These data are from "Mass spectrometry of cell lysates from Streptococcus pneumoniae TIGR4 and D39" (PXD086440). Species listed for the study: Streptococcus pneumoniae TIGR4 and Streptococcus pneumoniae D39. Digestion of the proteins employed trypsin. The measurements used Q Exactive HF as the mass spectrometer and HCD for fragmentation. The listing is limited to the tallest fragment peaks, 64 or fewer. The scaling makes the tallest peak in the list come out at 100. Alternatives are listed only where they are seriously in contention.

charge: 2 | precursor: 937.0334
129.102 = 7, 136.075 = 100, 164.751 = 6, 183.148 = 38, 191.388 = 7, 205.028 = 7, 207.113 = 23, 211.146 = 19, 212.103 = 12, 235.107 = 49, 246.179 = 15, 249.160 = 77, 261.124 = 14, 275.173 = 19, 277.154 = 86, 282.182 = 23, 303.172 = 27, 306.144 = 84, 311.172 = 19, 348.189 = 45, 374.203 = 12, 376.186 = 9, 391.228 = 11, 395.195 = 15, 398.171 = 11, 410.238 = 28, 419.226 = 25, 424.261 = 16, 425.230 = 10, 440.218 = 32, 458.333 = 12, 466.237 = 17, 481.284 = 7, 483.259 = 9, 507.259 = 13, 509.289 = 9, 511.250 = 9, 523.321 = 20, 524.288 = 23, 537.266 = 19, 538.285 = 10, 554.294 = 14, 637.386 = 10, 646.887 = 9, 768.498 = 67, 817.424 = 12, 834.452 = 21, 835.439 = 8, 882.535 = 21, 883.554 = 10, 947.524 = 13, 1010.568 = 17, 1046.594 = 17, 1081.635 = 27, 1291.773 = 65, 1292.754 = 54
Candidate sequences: {"YLYAAPIAQNPNVLVVK": 0.99}
Modified residues: none
Elemental formula: C89H141N21O23
Calculated mass: 1872.0509 Da
Backbone bonds with an ion: 9 of 16
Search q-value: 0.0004
Protein match: ABC transporter, substrate-binding protein (SPD_0150, A0A0H2ZR50)
Location: 115-131
Neutral mass: 1872.052 Da
Peak annotations: 136.075 [Y immonium], 277.154 [b2], 306.144 [YAA internal], 249.160 [a2], 768.498 [y7], 1291.773 [y12], 348.189 [LYA internal], 440.218 [b3], 410.238 [PIAQ internal], 1081.635 [y10], 419.226 [LYAA internal], 282.182 [API internal], 882.535 [y8], 523.321 [PNVLV internal], 311.172 [PNV internal], 246.179 [y2], 458.333 [y4], 511.250 [b4], 483.259 [a4], 129.102 [y1-18]